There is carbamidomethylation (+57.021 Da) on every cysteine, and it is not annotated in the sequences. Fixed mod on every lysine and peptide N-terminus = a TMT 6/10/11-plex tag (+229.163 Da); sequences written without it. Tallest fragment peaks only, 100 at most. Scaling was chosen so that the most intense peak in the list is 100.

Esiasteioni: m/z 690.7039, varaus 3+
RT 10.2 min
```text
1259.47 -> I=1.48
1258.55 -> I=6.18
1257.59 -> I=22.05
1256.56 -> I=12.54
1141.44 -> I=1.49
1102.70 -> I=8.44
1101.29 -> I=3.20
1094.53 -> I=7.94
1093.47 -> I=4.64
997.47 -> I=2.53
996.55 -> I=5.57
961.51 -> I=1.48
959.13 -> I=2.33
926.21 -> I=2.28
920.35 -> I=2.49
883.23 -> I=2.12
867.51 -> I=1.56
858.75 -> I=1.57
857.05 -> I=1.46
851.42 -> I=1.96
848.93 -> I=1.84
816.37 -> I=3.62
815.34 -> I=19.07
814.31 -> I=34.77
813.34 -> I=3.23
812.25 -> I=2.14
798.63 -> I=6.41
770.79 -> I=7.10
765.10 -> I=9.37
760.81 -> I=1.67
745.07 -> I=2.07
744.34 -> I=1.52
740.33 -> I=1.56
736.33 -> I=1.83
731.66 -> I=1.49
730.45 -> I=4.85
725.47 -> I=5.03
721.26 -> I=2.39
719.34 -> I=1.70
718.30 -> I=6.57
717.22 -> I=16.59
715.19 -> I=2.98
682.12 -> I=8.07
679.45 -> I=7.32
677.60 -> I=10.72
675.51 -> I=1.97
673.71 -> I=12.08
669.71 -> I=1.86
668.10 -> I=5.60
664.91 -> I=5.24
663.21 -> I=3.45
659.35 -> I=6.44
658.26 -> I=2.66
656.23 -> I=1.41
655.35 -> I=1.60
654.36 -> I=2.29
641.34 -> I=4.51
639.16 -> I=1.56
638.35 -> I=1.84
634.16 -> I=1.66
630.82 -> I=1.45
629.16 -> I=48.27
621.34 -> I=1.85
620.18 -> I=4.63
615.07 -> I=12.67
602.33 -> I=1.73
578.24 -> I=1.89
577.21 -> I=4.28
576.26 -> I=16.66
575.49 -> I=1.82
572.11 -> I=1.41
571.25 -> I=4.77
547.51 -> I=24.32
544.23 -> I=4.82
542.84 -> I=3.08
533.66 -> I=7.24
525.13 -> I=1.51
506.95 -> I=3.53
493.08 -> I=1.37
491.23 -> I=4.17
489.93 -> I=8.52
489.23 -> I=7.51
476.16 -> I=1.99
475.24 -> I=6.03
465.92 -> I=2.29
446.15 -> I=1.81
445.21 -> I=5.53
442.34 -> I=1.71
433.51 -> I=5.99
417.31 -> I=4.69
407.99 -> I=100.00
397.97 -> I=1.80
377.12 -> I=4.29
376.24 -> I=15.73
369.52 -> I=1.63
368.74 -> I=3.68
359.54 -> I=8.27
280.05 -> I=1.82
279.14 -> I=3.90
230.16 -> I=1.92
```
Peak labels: [(376.24, "y1"), (491.23, "y2"), (620.18, "y3"), (717.22, "y4"), (814.31, "y5"), (407.99, "y5²⁺"), (765.10, "y11²⁺"), (813.34, "y12²⁺"), (445.21, "b2"), (465.92, "b7²⁺"), (1093.47, "b8"), (547.51, "b8²⁺"), (1256.56, "b9"), (629.16, "b9²⁺"), (677.60, "b10²⁺"), (377.12, "y1 iso1"), (446.15, "b2 iso1"), (621.34, "y3 iso1")]
Top candidate: SQPPPPPYYPPEDK
Match probability: 0.99
Chemical formula: C92[13C]8H146N18[15N]2O27 | Calculated monoisotopic mass: 2069.0875 Da | Bond coverage: 9 of 13 | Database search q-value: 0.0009 | Protein: WW domain-binding protein 2 (WBP2, Q969T9) | Species: Homo sapiens | Order taken from the database: S1-Q2

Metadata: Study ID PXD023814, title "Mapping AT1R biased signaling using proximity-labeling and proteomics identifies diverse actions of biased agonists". The sample material stems from Homo sapiens. Proteolysis: trypsin. The fragments were produced by CID. Expect fragment mass errors of up to 0.5 m/z.